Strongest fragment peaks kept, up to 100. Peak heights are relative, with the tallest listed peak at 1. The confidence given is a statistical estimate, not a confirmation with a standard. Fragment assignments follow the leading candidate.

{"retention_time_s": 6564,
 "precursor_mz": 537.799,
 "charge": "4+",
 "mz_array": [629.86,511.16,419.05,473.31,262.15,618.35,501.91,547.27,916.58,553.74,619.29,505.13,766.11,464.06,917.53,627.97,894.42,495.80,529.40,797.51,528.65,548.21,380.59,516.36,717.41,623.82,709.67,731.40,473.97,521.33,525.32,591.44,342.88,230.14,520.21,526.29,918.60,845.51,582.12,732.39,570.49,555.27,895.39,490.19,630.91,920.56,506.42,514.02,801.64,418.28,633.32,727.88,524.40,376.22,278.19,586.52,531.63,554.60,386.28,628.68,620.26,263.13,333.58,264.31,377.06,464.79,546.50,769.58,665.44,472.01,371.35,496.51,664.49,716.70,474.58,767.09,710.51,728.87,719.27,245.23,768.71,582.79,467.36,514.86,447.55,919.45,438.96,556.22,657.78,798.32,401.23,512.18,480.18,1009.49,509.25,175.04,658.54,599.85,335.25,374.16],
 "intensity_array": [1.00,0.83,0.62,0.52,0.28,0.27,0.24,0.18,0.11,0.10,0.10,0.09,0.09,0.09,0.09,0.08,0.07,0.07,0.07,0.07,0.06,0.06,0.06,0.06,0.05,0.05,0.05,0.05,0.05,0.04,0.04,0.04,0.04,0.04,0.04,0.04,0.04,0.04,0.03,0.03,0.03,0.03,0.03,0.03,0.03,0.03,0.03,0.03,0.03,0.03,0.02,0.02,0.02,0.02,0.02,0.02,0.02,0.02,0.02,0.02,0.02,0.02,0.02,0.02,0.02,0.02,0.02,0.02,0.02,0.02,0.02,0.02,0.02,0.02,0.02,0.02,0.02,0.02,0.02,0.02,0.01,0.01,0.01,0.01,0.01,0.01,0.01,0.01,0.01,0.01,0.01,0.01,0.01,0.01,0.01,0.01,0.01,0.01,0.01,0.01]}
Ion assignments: b14+++ at 629.86, b10+++ at 511.16, b8+++ at 419.05, b9+++ or y4-NH3+ at 473.31, y2+ at 262.15, y6+ at 618.35, y5+ at 547.27, y15++ at 916.58, y6+ M+1 at 619.29, b10++ at 766.11, b8++ at 627.97, y8+ at 894.42, y13++ at 797.51, y5+ M+1 at 548.21, y7+ at 731.40, b3+ at 555.27, y8+ M+1 at 895.39, y4+ at 490.19, b11++ at 801.64, b2+ at 418.28, b3+ M+1 at 556.22
Candidates:
* [TMT6plex]-STHGGK[TMT6plex]IDYIAGLDSR (high, 99%)
Modifications: a TMT 6/10/11-plex tag on the N-terminus and a TMT 6/10/11-plex tag on K6
Elemental formula: C88[13C]8H156N24[15N]2O29
Theoretical neutral mass: 2147.1741 Da
Explained intensity: 64%
Bond coverage: 9 of 15
Precursor neutral mass: 2147.167 Da

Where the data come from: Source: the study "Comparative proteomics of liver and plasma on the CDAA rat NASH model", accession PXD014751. Species: Rattus norvegicus. Experimental condition: strain: Han Wistar (RjHan:WI); time: 12 weeks on diet; diet: CDAA and CSAA animals mixed in one TMT plex. The digestion used trypsin. MS2 spectra: CID, acquired on Orbitrap Fusion Lumos. Fragment masses are of low resolution, good to about 0.5 m/z.